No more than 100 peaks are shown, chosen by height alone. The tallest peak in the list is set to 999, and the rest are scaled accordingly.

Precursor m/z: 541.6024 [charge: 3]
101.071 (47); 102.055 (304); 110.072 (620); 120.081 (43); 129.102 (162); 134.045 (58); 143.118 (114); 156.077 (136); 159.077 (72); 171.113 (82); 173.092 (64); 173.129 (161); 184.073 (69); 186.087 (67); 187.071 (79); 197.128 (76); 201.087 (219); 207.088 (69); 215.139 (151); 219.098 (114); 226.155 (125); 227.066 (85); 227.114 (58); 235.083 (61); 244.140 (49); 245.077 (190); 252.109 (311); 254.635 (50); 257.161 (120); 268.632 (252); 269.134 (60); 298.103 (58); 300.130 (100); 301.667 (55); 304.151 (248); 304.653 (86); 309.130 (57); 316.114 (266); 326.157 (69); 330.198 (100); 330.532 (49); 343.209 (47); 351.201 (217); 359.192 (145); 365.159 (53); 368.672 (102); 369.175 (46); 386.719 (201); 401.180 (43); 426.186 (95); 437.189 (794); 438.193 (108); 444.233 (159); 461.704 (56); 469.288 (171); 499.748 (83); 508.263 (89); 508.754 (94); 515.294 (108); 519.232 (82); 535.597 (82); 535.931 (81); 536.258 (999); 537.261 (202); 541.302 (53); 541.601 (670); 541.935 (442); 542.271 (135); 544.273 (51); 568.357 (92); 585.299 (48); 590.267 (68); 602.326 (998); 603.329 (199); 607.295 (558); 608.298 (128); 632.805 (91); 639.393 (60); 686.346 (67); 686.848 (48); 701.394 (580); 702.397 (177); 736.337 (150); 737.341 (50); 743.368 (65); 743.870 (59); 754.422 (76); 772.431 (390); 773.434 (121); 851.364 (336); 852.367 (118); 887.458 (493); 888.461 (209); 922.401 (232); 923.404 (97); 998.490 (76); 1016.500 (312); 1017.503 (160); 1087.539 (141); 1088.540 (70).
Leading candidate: HNGQVAEDAVSRPKD, probability 0.99
Calculated monoisotopic mass: 1621.7808 Da
Intensity explained: 90%
Bond coverage: 13 of 14
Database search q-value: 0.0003
From protein: Neurosecretory protein VGF (Vgf, Q0VGU4)
Location: 40-54
Taxon: Mus musculus
Observed mass: 1621.785 Da
Stretches of unproven order: P13-K14
Ions assigned: {"101.071": "imm Q", "102.055": "imm E", "110.072": "imm H", "134.045": "y(1)", "143.118": "internal VA-CO", "159.077": "internal DA-CO", "171.113": "internal VA", "173.092": "internal AE-CO", "186.087": "internal GQ", "187.071": "internal DA", "201.087": "internal AE", "219.098": "b(4)++", "226.155": "internal PK", "227.066": "internal ED-H2O", "235.083": "b(2)-NH3", "244.140": "internal SR", "245.077": "internal ED", "252.109": "b(2)", "268.632": "b(5)++", "269.134": "b(5)++ iso1", "298.103": "internal AED-H2O", "300.130": "internal NGQ", "301.667": "y(5)++", "304.151": "b(6)++", "304.653": "b(6)++ iso1", "309.130": "b(3)", "316.114": "internal AED", "343.209": "internal VSR", "351.201": "y(6)++", "359.192": "y(3)", "368.672": "b(7)++", "369.175": "b(7)++ iso1", "386.719": "y(7)++", "426.186": "b(8)++", "437.189": "b(4)", "438.193": "b(4) iso1", "444.233": "y(8)++", "461.704": "b(9)++", "469.288": "internal SRPK", "499.748": "y(9)-H2O++", "508.263": "a(5)", "508.754": "y(9)++", "515.294": "y(4)", "519.232": "b(5)-NH3", "535.597": "parent-H2O+++", "535.931": "parent-H2O+++ iso1", "536.258": "b(5)", "537.261": "b(5) iso1", "541.601": "parent+++", "541.935": "parent+++ iso1", "542.271": "parent+++ iso2", "544.273": "y(10)++", "585.299": "y(5)-NH3", "590.267": "b(6)-NH3", "602.326": "y(5)", "603.329": "y(5) iso1", "607.295": "b(6)", "608.298": "b(6) iso1", "632.805": "b(12)++", "686.346": "y(13)++", "686.848": "y(13)++ iso1", "701.394": "y(6)", "702.397": "y(6) iso1", "736.337": "b(7)", "737.341": "b(7) iso1", "743.368": "y(14)++", "743.870": "y(14)++ iso1", "754.422": "y(7)-H2O", "772.431": "y(7)", "773.434": "y(7) iso1", "851.364": "b(8)", "852.367": "b(8) iso1", "887.458": "y(8)", "888.461": "y(8) iso1", "922.401": "b(9)", "923.404": "b(9) iso1", "998.490": "y(9)-H2O", "1016.500": "y(9)", "1017.503": "y(9) iso1", "1087.539": "y(10)", "1088.540": "y(10) iso1"}

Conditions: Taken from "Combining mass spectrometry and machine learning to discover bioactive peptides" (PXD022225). Source organism: Mus musculus. Peptidome map of seven metabolically active mouse tissues (liver, muscle, ileum, brain, pancreas, epididymal and subcutaneous fat) from four diabetes-research mouse groups: leptin receptor-deficient db/db versus db/+ on C57BL/KS, and C57BL/6J on low-fat versus high-fat diet, with 12 animals per group. The data were used to train a machine learning model that ranks candidate bioactive peptides, some of which were then tested for function. Conditions of this sample: material: brain; strain: C57BL/KS; genotype: Lepr db/+; health: lean control; time: age 15 weeks. Sample preparation did not include digestion with a protease. Fragmentation = HCD.